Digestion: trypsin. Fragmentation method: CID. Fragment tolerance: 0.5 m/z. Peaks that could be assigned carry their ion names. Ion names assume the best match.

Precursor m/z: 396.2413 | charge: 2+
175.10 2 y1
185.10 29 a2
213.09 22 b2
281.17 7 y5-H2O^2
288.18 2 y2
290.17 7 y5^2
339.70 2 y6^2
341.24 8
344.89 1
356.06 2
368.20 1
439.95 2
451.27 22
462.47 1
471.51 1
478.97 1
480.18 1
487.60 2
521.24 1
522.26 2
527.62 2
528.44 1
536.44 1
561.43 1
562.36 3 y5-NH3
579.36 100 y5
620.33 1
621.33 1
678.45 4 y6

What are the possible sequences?
LVGFSIR (prob. 0.98)

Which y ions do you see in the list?
y1, y2, y5 and y6.

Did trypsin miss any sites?
It has none.

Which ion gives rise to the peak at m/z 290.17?
It is y5^2 at m/z 290.17: the last 5 residues (GFSIR), charge 2+.

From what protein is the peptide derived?
Dedicator of cytokinesis 2 (Dock2, A0A8I5ZRT6, Rattus norvegicus), residues 1065 to 1071 (not unique: other genes encoding it, 1).